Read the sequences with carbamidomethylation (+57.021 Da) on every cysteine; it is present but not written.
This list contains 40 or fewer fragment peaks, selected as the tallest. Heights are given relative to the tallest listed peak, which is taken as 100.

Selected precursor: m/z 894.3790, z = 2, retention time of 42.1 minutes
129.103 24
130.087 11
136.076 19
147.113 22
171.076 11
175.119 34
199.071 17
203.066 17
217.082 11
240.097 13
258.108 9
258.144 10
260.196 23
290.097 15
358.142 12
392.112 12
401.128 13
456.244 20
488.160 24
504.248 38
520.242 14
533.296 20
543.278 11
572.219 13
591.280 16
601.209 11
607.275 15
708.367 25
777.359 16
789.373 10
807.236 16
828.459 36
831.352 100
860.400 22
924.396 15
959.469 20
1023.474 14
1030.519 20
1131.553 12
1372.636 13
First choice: ESSDSSTAVM[Oxidation]EDSADIK - 90%
Modifications: oxidation on M10
Chemical formula: C69H114N18O35S
Precursor error: +1.1 ppm
Bonds covered: 7 of 16
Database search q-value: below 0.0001
Measured neutral mass: 1786.743 Da
Interpreted peaks:
129.103 24 y_1-18
130.087 11 y_1-17
136.076 19 unknown
147.113 22 y_1
171.076 11 unknown
175.119 34 unknown
199.071 17 b_2-18
203.066 17 unknown
217.082 11 b_2
240.097 13 unknown
258.108 9 unknown
258.144 10 unknown
260.196 23 y_2
290.097 15 internal-SSD
358.142 12 unknown
392.112 12 internal-M[Oxidation]ED
401.128 13 b_4-18
456.244 20 unknown
488.160 24 b_5-18
504.248 38 unknown
520.242 14 unknown
533.296 20 y_5
543.278 11 unknown
572.219 13 unknown
591.280 16 unknown
601.209 11 unknown
607.275 15 unknown
708.367 25 unknown
777.359 16 y_7
789.373 10 unknown
807.236 16 unknown
828.459 36 unknown
831.352 100 unknown
860.400 22 y_8-64
924.396 15 y_8
959.469 20 y_9-64
1023.474 14 y_9
1030.519 20 unknown
1131.553 12 y_11-64
1372.636 13 unknown

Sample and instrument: The sample was taken from Schistosoma mansoni. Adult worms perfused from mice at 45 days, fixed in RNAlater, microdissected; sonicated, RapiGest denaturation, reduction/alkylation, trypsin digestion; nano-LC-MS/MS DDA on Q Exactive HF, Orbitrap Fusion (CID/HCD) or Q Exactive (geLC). The sample: material: male posterior third (back end); time: adult, 45 days after mouse infection; sex: male. Digestion of the proteins employed trypsin.